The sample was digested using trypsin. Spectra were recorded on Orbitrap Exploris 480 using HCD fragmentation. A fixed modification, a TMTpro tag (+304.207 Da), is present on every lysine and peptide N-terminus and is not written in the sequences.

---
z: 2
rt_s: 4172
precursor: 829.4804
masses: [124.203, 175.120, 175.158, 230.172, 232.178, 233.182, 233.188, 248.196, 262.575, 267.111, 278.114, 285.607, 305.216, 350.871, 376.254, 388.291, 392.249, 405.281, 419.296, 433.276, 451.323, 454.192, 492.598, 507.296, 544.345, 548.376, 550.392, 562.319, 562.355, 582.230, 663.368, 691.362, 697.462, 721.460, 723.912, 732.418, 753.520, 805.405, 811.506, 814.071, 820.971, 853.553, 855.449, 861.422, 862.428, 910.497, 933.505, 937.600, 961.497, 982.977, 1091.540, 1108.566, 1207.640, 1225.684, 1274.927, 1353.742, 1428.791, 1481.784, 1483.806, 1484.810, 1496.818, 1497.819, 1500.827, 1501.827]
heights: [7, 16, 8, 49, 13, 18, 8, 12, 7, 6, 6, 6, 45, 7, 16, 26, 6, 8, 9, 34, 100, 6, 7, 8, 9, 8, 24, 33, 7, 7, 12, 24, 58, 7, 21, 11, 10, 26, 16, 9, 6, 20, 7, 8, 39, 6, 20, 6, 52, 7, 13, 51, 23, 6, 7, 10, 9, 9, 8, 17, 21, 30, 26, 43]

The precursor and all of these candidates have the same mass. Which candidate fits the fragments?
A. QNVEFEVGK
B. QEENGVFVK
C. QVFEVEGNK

Result: B, QEENGVFVK.

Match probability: 99%
Explained peaks:
tag ion	305.216
a1	405.281
b1	433.276
y1	451.323
y2	550.392
b2	562.319
a3	663.368
b3	691.362
y3	697.462
b4	805.405
prec-NH3++	820.971
y5	853.553
b5	862.428
a6	933.505
b6	961.497
b7-NH3	1091.540
b7	1108.566
b8	1207.640
y8	1225.684